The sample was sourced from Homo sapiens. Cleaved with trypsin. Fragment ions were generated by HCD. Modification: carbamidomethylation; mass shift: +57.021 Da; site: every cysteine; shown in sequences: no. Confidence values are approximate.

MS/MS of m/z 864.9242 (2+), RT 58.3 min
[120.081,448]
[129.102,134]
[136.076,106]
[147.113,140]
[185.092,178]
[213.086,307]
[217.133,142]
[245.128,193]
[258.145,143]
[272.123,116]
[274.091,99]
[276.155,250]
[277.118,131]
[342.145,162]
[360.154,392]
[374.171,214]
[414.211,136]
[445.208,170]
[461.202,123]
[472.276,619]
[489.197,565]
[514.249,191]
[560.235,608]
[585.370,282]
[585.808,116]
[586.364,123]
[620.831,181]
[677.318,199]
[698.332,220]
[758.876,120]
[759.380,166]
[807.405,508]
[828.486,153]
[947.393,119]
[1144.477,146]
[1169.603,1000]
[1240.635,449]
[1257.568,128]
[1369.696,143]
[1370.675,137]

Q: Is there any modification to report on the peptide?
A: No modifications to list.

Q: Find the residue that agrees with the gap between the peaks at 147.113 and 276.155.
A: The residue matching the gap of 129.042 is glutamate (E), residue mass 129.043.

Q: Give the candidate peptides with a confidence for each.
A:
1. DPFEAPEDKDLPVEK, 0.90

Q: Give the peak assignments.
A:
* 120.081 = imm F
* 129.102 = y1-H2O
* 147.113 = y1
* 185.092 = a2
* 213.086 = b2
* 217.133 = PF-CO internal
* 245.128 = PF internal
* 258.145 = y2-H2O
* 276.155 = y2
* 277.118 = FE internal
* 342.145 = b3-H2O
* 360.154 = b3
* 374.171 = PFE internal
* 445.208 = PFEA internal
* 461.202 = a4
* 472.276 = y4
* 489.197 = b4
* 560.235 = b5
* 698.332 = PEDKDL internal
* 758.876 = y13^2
* 759.380 = y13^2 isotope
* 807.405 = y14^2
* 828.486 = y7
* 1144.477 = b10
* 1169.603 = y10
* 1240.635 = y11
* 1257.568 = b11

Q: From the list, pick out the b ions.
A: b2, b3, b4, b5, b10 and b11.